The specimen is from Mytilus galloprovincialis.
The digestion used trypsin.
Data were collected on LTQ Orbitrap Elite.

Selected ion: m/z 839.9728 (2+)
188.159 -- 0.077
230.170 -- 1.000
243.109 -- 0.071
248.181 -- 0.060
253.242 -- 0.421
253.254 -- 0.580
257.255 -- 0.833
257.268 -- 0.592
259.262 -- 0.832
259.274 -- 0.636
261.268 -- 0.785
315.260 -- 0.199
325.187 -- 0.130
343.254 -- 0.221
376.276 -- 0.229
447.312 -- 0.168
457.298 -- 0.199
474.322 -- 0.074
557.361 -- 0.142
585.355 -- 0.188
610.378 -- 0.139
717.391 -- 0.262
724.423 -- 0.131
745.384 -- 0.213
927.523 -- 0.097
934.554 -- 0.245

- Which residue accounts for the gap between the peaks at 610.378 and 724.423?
  The observed gap, 114.045, agrees with the residue mass of asparagine (N), 114.043.

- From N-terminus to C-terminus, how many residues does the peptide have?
  Number of residues: 10.

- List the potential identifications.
  [+229.1629]-LNQC[+57.0215]PLNYAK[+229.1629] - 99%

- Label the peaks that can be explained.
  intact tag at 230.17, a1 at 315.26, PLN internal at 325.19, b1 at 343.25, y1 at 376.28, y2 at 447.31, b2 at 457.30, a3 at 557.36, b3 at 585.36, y3 at 610.38, a4 at 717.39, y4 at 724.42, b4 at 745.38, y6 at 934.55

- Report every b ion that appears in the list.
  b1, b2, b3 and b4.